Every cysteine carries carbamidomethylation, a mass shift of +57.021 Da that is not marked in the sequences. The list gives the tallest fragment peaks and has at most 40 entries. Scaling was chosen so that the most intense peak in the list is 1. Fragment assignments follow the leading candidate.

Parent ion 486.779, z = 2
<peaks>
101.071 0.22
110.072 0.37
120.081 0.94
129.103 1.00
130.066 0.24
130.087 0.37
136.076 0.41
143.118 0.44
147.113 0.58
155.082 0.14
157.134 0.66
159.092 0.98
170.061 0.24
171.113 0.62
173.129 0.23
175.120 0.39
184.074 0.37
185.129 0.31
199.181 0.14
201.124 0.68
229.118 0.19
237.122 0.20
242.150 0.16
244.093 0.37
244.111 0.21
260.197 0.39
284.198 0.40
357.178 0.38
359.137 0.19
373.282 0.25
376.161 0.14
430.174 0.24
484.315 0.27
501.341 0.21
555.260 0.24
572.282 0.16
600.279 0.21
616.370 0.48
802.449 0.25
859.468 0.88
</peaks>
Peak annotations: 101.071: imm(Q); 129.103: y1-H2O; 130.087: y1-NH3; 143.118: a2; 147.113: y1; 159.092: imm(W); 171.113: b2; 260.197: y2; 357.178: DQL internal; 359.137: GWD internal; 373.282: y3; 430.174: WDQ internal; 484.315: y4-NH3; 501.341: y4; 572.282: a5; 600.279: b5; 616.370: y5; 802.449: y6; 859.468: y7
Candidate: IGWDQLLK (prob. 0.99)
Elemental formula: C46H73N11O12 | Calculated monoisotopic mass: 971.5440 Da | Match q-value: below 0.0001 | Protein match: Bud site selection protein 7 (NCU04511, Q7RY52) | Location: 415-422 | Order taken from the database: none

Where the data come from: This sample is of Neurospora crassa origin. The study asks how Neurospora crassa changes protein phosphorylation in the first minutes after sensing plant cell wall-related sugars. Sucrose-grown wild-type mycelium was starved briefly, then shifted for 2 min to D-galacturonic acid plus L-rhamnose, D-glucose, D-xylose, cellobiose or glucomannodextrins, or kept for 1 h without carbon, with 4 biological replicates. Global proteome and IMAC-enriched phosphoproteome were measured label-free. The sample: strain: FGSC 2489; genotype: wild type; medium: Vogel's salts, pre-grown on 2% sucrose; treatment: D-xylose; dose: 2 mM; time: 2 minute. Proteins were cut into peptides with trypsin. Instrument for these spectra: Q Exactive.